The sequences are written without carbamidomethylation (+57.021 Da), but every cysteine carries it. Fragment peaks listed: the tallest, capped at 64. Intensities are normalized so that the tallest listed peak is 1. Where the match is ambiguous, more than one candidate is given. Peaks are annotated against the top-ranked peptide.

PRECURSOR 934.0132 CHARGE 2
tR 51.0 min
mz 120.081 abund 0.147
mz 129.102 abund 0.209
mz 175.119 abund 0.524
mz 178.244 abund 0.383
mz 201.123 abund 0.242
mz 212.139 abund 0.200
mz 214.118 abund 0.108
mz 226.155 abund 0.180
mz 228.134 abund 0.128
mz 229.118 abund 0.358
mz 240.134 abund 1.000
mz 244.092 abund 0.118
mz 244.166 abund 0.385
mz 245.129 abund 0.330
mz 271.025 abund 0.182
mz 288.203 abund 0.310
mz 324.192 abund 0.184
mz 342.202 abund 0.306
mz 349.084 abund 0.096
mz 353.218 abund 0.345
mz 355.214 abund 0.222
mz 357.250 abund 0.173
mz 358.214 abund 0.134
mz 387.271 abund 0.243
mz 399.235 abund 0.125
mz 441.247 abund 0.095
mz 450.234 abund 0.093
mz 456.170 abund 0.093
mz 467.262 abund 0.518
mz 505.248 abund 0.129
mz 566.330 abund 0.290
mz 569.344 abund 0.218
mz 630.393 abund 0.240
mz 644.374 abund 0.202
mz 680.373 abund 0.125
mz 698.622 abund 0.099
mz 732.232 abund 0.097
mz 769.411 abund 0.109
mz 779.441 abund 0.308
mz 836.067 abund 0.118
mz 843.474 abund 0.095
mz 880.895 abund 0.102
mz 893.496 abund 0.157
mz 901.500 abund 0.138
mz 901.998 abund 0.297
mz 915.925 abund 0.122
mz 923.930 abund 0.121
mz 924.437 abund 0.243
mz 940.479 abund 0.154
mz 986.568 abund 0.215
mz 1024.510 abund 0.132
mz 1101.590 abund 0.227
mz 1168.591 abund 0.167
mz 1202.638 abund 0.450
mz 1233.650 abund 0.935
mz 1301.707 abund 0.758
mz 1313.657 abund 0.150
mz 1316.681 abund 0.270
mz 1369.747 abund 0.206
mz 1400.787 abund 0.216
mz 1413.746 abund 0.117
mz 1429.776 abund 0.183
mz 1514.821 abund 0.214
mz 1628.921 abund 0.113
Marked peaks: 175.119: y(1); 387.271: y(3); 630.393: y(5); 986.568: y(8); 1101.590: y(9); 1202.638: y(10); 1301.707: y(11); 1400.787: y(12); 1514.821: y(13); 240.134: b(2); 353.218: b(3); 467.262: b(4); 566.330: b(5); 450.234: b(4)-NH3; 212.139: a(2); 441.247: int. NINV
Candidates:
1) (+26)-VNINVVTDQIDKDLVR | very likely
PTMs: an acetaldehyde adduct on the N-terminus | Theoretical neutral mass: 1866.0211 Da | Error: -4.9 ppm | Matched intensity: 37% | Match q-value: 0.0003 | Residues the ladder does not order: V1-N2, Q9-D11, K12-D13, L14-V15

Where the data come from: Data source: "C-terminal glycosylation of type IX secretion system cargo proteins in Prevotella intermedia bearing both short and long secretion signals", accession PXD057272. The material is from Prevotella intermedia ATCC 25611 = DSM 20706. enzyme=trypsin. Instrument: Orbitrap Fusion Lumos.